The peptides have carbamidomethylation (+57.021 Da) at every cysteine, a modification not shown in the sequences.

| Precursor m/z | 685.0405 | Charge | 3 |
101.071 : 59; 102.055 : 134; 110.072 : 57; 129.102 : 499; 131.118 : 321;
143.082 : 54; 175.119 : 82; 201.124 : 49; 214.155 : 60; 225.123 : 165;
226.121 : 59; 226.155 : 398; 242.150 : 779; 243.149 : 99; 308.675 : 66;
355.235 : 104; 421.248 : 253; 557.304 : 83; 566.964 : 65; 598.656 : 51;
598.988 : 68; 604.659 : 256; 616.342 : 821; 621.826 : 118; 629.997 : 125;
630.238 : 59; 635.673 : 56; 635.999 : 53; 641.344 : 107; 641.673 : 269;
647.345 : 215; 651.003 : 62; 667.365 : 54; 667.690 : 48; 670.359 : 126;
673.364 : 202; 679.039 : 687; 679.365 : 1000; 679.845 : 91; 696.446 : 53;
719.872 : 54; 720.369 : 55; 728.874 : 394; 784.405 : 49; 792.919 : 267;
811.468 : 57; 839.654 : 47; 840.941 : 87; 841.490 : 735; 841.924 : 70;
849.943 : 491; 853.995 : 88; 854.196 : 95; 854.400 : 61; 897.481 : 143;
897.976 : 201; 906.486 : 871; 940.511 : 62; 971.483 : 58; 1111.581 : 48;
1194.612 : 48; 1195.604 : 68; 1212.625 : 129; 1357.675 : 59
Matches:
* LQLNKVDENGTPKPSSLGR	very high
Modified residues: none; Chemical formula: C87H149N27O30; Calculated mass: 2052.0964 Da; Mass error: +1.6 ppm; Explained intensity: 76%; Bonds covered: 12 of 18; Neutral mass: 2052.100 Da; Order not shown by the fragments: N9-G10, P12-K13, P14-G18
Fragment ions:
- prec-NH3 3+, 679.365
- y17 2+, 906.486
- y6, 616.342
- b2, 242.150
- y8, 841.490
- prec-H2O 3+, 679.039
- y16 2+, 849.943
- int(PK), 226.155
- y14 2+, 728.874
- y15 2+, 792.919
- y17 3+, 604.659
- y8 2+, 421.248
- y18 3+, 647.345
- y17-NH3 2+, 897.976
- b2-NH3, 225.123
- y17-H2O 2+, 897.481
- imm. E, 102.055
- b11, 1212.625
- y12 2+, 621.826
- b3, 355.235
- y16-H2O 2+, 840.941
- y11 2+, 557.304
- y1, 175.119
- b11-NH3, 1195.604
- y6 2+, 308.675
- y16 3+, 566.964
- b8, 940.511
- a2, 214.155
- y13, 1357.675
- imm. Q, 101.071
- b7, 811.468
- y14-H2O 2+ isotope, 720.369
- y14-H2O 2+, 719.872
- b6, 696.446
- y15-NH3 2+, 784.405
- int(SL), 201.124
- b10, 1111.581
- b11-H2O, 1194.612

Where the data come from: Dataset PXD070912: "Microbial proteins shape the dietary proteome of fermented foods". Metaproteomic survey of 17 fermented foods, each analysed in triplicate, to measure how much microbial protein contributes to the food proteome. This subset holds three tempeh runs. Recorded for this sample: material: tempeh; extract: SDS lysate, S-Trap tryptic peptides. The protease here was trypsin. Acquisition details: instrument Orbitrap Exploris 480, fragmentation HCD.